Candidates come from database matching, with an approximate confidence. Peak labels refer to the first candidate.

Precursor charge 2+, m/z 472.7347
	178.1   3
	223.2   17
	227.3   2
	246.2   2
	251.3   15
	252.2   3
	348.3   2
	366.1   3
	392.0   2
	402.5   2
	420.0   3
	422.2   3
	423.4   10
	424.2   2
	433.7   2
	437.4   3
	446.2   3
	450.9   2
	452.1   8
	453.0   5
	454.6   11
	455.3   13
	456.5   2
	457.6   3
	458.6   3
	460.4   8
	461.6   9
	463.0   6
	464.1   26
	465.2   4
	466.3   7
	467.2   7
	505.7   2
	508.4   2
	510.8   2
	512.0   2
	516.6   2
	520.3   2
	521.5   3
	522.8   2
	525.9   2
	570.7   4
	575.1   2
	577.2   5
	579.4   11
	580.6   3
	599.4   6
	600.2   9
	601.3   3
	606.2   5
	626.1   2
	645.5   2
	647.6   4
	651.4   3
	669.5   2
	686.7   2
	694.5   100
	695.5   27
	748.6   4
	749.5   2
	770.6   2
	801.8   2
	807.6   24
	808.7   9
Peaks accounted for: y5 579.4, y6 694.5, y7 807.6, b2 251.3, b4 437.4, b5-H2O 520.3, b6-H2O 651.4, a2 223.2, prec-H2O^2 464.1, y5 isotope 580.6, y6 isotope 695.5, y7 isotope 808.7
Potential peptides:
1) HIDATMTR | confident, 99%
Chemical formula: C38H65N13O13S
Error: +0.3 ppm
Share of listed intensity explained: 54%
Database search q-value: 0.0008
Protein match: Uncharacterized protein (SELMODRAFT_267815, D8RV35)
Protein positions: 308-315
Measured neutral mass: 943.455 Da
Residues whose order the peaks leave open: T5-R8

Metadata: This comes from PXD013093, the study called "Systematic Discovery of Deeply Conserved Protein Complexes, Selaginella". The origin of the sample is Selaginella moellendorffii. Experimental condition: run type: fraction series; material: green tissue; extract: native protein extract, size exclusion chromatography; fraction: SEC fraction 23. Digestion: trypsin. Instrument used: Orbitrap Fusion Lumos. MS2 resolution: low (0.5 m/z tolerance).